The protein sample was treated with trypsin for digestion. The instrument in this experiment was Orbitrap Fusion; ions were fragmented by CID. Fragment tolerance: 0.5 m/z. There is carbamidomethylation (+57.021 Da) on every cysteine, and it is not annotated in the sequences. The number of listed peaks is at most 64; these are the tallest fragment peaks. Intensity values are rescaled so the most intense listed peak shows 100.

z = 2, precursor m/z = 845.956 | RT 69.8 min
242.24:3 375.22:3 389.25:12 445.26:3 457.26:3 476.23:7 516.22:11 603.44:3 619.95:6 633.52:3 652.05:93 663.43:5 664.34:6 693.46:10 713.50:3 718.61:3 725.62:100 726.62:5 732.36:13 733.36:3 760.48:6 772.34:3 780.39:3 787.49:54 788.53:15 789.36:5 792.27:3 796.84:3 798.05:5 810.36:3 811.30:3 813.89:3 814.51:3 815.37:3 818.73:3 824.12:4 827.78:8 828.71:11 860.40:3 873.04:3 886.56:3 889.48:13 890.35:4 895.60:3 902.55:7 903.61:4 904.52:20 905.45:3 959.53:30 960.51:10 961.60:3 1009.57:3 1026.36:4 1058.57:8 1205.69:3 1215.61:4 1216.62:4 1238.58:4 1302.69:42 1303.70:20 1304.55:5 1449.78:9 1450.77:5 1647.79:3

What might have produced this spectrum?
#1 LQFPM[Oxidation]VGDPTLTISR [0.99]

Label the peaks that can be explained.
{"b2": 242.24, "y3": 375.22, "b3": 389.25, "y4": 476.23, "y11 2+": 603.44, "y12 2+": 652.05, "y13 2+": 725.62, "b6": 732.36, "b6 isotope": 733.36, "b7-NH3": 772.34, "y7": 787.49, "y7 isotope": 788.53, "b8-H2O": 886.56, "y8": 902.55, "y8 isotope": 903.61, "b8": 904.52, "b8 isotope": 905.45, "y9": 959.53, "y9 isotope": 960.51, "y10": 1058.57, "y11": 1205.69, "b11": 1215.61, "y12": 1302.69, "y12 isotope": 1303.70, "y13": 1449.78, "y13 isotope": 1450.77}